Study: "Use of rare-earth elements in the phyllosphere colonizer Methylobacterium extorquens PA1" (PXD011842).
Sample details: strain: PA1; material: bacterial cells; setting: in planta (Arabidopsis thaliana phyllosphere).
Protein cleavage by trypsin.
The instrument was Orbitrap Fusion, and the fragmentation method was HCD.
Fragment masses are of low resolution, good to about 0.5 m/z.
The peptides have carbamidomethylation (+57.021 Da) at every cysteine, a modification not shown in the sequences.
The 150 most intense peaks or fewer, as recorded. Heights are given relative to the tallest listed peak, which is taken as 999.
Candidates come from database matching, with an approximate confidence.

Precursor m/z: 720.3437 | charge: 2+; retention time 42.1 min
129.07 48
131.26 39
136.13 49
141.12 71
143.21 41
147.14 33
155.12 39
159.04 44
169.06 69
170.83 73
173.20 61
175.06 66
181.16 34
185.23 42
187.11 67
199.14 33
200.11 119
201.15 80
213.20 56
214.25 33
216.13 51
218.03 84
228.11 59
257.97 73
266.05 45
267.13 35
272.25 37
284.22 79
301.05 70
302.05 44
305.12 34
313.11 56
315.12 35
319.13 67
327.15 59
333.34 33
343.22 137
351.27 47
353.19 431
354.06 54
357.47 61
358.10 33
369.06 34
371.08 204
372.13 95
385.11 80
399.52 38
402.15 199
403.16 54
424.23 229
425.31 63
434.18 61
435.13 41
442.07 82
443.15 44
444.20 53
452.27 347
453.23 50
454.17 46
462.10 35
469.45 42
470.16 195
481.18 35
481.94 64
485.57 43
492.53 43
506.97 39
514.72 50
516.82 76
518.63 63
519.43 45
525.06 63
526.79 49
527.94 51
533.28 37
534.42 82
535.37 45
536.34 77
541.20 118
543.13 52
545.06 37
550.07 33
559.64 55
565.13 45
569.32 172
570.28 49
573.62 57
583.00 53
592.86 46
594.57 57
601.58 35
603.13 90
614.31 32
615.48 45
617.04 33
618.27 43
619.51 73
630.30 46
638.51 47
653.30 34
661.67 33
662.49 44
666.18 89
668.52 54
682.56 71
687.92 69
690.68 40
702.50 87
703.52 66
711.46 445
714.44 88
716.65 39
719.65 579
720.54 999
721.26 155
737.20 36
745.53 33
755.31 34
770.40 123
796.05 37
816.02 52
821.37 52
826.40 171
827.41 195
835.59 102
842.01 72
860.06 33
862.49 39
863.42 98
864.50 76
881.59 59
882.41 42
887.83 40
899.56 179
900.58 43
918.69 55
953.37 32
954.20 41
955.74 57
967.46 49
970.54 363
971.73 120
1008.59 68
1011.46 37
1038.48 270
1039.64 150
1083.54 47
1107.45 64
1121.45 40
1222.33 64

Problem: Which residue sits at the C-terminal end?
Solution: The residue is alanine (A).

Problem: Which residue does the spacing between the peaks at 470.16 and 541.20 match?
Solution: The peaks are 71.04 apart, matching alanine (A) with residue mass 71.04.

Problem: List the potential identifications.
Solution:
- (-17.03)-QTASVAERPDPSQA	confident

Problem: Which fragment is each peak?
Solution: a2 = 185.23, y2-H2O = 200.11, b2 = 213.20, y2 = 218.03, b3-H2O = 266.05, b3 = 284.22, y3 = 305.12, a4 = 343.22, b4-H2O = 353.19, b4 = 371.08, y4 = 402.15, y4 M+1 = 403.16, b5-H2O = 452.27, b5 = 470.16, b6 = 541.20, y6 = 614.31, b7-NH3 = 653.30, p-H2O^2 = 711.46, y7 = 770.40, b8 = 826.40, y8 = 899.56, y8 M+1 = 900.58, y9-NH3 = 953.37, y9 = 970.54, y9 M+1 = 971.73, b10 = 1038.48, b10 M+1 = 1039.64

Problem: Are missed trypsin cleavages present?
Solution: Missed sites: 0.

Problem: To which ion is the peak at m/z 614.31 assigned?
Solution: m/z 614.31, ion y6, the last 6 residues (PDPSQA), charge 1+.